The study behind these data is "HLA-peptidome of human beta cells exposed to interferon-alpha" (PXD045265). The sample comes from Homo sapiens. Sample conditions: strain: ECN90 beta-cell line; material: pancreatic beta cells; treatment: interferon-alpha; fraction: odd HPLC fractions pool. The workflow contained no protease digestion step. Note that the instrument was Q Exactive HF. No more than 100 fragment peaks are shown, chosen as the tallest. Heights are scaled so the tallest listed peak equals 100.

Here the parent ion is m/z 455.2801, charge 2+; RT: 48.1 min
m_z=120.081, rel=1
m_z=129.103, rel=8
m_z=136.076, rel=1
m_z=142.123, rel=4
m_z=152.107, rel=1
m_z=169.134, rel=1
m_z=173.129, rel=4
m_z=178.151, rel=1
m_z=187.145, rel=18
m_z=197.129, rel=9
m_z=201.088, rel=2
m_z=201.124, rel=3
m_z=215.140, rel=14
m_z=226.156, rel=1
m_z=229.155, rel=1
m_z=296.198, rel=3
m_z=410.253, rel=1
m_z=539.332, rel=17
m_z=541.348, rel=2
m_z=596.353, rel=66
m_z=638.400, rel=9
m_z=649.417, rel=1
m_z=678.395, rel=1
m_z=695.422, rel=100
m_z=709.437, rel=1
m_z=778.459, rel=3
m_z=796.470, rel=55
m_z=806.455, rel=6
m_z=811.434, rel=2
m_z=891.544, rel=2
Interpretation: ITVGPRGPL
Conf.: 50%
Could also be: LTVGPRGPL (50%)
Measured neutral mass: 908.546 Da
Peak assignments, assuming the first: y2 = 229.155 | y5 = 539.332 | y6 = 596.353 | y7 = 695.422 | y8 = 796.470 | b2 = 215.140 | b8 = 778.459 | y7-NH3 = 678.395 | b2-H2O = 197.129 | b3-H2O = 296.198 | a2 = 187.145 | int(TV-CO) = 173.129 | int(TV) = 201.124 | int(VGPR) = 410.253